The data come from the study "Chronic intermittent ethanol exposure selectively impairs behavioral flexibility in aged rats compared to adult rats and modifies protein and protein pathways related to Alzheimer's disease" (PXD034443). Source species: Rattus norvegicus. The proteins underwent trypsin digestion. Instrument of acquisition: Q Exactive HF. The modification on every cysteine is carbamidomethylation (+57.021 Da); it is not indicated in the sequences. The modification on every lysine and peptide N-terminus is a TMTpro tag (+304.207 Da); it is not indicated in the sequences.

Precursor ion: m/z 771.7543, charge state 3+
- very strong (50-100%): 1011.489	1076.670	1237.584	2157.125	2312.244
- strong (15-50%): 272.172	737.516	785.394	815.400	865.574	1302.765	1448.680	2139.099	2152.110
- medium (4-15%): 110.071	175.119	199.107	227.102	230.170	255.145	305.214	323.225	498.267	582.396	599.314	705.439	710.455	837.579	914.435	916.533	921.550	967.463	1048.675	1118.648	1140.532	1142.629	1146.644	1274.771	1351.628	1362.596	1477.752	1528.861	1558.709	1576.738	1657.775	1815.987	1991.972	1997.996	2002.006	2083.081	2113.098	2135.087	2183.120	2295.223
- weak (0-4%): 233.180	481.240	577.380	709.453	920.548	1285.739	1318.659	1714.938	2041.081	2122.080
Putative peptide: KQPNPEPEWTPEPR, 99%
Molecular formula: C92[13C]14H163N23[15N]4O30 | Calculated mass: 2312.2410 Da | Error: +0.0 ppm | Share of listed intensity explained: 54% | Bonds covered: 12 of 13 | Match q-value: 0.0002 | Protein's organism: Rattus norvegicus | Observed mass: 2312.241 Da | Order not shown by the fragments: P11-E12
Peak labels: 175.119 is y(1), 199.107 is internal TP, 227.102 is internal PE, 255.145 is y(2)-NH3, 272.172 is y(2), 305.214 is intact tag, 481.240 is y(4)-NH3, 498.267 is y(4), 599.314 is y(5), 737.516 is b(1), 785.394 is y(6), 837.579 is a(2), 865.574 is b(2), 914.435 is y(7), 1011.489 is y(8), 1048.675 is a(4), 1076.670 is b(4), 1140.532 is y(9), 1237.584 is y(10), 1274.771 is a(6), 1285.739 is b(6)-NH3, 1302.765 is b(6), 1351.628 is y(11), 1448.680 is y(12), 1528.861 is b(8), 1576.738 is y(13), 1714.938 is b(9), 1815.987 is b(10)